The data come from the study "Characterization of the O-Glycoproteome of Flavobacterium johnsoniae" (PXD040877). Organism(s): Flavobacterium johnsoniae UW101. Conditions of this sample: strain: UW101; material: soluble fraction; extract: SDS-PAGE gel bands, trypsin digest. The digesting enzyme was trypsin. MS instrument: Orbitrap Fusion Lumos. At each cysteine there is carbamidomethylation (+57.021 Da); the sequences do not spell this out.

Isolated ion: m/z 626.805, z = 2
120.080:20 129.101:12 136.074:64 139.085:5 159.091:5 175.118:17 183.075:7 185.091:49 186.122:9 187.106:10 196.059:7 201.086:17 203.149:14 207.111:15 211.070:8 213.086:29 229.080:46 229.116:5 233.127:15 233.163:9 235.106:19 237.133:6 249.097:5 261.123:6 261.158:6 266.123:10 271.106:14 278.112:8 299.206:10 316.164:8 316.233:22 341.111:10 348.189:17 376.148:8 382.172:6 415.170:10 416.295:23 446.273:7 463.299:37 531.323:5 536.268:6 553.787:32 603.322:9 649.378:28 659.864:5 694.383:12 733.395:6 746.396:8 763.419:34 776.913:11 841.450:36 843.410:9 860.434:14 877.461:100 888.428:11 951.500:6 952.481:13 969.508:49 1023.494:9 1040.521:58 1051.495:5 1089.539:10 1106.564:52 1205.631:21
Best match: DPYNNWFLR[Dimethyl] [probable, 90%]
Modifications: dimethylation on R9; Calculated mass: 1251.6037 Da; Matched intensity: 51%; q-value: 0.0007; Neutral mass: 1251.595 Da; Order not fixed by the main ion series: D1-P2
Assigned peaks:
ion	m/z
immonium F	120.080
immonium Y	136.074
immonium W	159.091
a2	185.091
y1-NH3	186.122
y1	203.149
b2	213.086
int PY-CO	233.127
int FL-CO	233.163
int PY	261.123
int FL	261.158
int YN	278.112
y2-NH3	299.206
y2	316.233
b3	376.148
int NNW	415.170
y3-NH3	446.273
y3	463.299
y4	649.378
y5-NH3	746.396
y5	763.419
y6-NH3	860.434
y6	877.461
y7-NH3	1023.494
y7	1040.521